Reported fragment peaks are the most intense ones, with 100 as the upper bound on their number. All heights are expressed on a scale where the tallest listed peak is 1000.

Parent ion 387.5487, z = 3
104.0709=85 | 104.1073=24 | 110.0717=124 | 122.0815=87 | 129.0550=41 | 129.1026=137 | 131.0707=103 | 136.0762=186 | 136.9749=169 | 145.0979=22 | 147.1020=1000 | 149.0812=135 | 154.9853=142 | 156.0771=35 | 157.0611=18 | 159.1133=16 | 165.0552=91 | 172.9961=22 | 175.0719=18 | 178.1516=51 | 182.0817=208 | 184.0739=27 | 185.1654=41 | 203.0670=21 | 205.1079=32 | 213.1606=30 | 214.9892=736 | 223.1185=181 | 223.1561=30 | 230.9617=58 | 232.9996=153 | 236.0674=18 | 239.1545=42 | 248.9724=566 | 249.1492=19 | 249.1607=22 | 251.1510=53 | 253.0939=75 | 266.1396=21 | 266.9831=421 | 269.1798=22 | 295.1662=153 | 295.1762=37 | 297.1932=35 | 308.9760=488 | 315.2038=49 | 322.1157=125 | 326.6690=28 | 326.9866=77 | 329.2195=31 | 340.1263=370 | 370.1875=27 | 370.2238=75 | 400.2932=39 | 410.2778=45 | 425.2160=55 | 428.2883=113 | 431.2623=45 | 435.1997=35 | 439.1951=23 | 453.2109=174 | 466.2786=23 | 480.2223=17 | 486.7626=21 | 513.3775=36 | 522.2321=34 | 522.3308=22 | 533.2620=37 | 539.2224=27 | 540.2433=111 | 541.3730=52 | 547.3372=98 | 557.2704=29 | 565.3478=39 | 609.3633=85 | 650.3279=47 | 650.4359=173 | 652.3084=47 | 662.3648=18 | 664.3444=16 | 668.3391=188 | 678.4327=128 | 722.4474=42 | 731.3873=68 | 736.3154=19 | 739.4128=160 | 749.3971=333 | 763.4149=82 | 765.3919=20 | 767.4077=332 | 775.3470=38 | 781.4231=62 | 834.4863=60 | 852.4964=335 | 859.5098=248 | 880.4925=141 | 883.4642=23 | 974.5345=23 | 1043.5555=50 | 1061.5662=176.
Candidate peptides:
- VSDHISKVLY, probability 99%
Modifications: none; Elemental formula: C53H85N13O16; Calculated monoisotopic mass: 1159.6237 Da; Precursor mass error: +0.5 ppm; Matched intensity: 20%; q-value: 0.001; From protein: Constitutive coactivator of peroxisome proliferator-activated receptor gamma (FAM120B, Q96EK7); Species: Homo sapiens; Order not fixed by the main ion series: none
Explained peaks:
  182.0817 y1 +Y
  295.1662 y2 +L
  522.3308 y4 +KV
  609.3633 y5 +S
  722.4474 y6 +I
  859.5098 y7 +H
  974.5345 y8 +D
  1061.5662 y9 +S
  439.1951 b4
  767.4077 b7 +ISK
  1043.5555 y9-H2O
  749.3971 b7-H2O
  159.1133 a2
  739.4128 a7
  110.0717 imm(H)
  136.0762 imm(Y)

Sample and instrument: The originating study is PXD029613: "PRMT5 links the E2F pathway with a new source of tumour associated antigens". Source organism: Homo sapiens. Conditions of this sample: strain: HCT116; material: colon cancer cells. Which protease was used? None; the peptides were measured undigested. Measurements were performed with Orbitrap Fusion Lumos as the instrument.